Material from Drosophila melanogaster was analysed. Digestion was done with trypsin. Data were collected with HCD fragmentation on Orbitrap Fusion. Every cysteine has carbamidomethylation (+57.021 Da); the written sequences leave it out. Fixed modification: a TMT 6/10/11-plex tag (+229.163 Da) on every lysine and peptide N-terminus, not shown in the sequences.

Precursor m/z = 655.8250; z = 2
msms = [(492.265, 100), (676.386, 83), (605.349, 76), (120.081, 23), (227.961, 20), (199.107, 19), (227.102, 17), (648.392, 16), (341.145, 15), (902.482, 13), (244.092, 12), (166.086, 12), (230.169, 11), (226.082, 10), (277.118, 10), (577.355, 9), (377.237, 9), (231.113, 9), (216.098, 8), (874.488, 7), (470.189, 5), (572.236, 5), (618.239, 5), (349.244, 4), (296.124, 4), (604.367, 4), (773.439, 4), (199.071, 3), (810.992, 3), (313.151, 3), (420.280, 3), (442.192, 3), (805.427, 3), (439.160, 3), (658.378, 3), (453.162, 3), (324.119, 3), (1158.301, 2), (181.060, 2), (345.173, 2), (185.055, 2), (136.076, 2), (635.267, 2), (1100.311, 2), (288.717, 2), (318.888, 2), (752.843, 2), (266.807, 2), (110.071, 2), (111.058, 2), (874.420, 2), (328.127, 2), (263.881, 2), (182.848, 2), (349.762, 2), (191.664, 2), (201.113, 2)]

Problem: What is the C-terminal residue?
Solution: That is phenylalanine (F).

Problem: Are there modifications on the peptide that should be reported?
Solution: Negative.

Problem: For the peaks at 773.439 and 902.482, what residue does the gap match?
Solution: Delta = 129.043; match: glutamate (E) (residue mass 129.043).

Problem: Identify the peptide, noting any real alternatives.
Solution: FDLAPENEF
How sure: very strong, 99%

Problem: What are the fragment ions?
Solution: 120.081 imm(F), 166.086 y1, 199.107 internal-PE-CO, 216.098 internal-EN-CO, 226.082 internal-EN-H2O, 227.102 internal-PE, 230.169 whole tag, 244.092 internal-EN, 277.118 y2-H2O, 341.145 internal-PEN, 349.244 a1, 377.237 b1, 470.189 internal-PENE, 492.265 b2, 577.355 a3, 605.349 b3, 618.239 y5-NH3, 635.267 y5, 648.392 a4, 658.378 b4-H2O, 676.386 b4, 773.439 b5, 874.488 a6, 902.482 b6

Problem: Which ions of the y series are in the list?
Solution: y1 and y5.

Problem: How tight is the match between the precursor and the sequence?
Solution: The theoretical value, m/z 655.8269, yields a relative error of -3.0 ppm.